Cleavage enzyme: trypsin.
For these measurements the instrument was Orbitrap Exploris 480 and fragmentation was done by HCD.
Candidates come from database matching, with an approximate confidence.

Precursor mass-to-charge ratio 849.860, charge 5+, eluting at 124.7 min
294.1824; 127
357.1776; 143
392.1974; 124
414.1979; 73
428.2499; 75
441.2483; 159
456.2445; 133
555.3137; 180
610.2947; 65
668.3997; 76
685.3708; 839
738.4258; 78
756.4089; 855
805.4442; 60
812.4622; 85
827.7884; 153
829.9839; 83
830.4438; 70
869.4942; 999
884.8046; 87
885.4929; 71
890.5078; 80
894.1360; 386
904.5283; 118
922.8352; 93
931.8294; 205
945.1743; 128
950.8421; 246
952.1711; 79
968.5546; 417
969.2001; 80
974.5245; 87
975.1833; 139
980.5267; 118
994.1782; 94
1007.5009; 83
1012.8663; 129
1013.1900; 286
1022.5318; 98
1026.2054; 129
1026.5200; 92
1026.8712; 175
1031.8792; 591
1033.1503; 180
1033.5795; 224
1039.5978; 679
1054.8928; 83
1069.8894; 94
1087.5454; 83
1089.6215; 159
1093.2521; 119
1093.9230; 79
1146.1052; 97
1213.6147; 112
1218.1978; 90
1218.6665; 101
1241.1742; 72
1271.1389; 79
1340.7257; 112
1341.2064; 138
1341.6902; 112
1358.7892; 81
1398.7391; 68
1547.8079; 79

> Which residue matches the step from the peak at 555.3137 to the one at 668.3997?
A residue mass of 113.0841, that of leucine or isoleucine (L/I), matches the observed gap of 113.0860.

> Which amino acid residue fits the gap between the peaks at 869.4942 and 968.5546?
The step is 99.0604; valine (V) has residue mass 99.0684 and matches it.

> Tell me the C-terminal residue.
That is lysine (K).

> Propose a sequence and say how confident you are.
#1 LDQVVIHVGALNVKESQELAQHAAEIGADGIAVIAPFFFK (99%)

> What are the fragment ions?
294.18: y2, 357.18: b3, 392.20: internal PFF, 428.25: a4, 441.25: y3, 456.24: b4, 555.31: b5, 668.40: b6, 685.37: y5, 756.41: y6, 805.44: b7, 869.49: y7, 894.14: b25^3+, 904.53: b8, 931.83: b26^3+, 950.84: b27^3+, 968.55: y8, 974.52: b28^3+, 980.53: b18^2+, 1012.87: b29^3+, 1031.88: b30^3+, 1039.60: y9, 1093.25: b32^3+, 1340.73: b25^2+, 1358.79: b13

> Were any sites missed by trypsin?
1, namely after K14.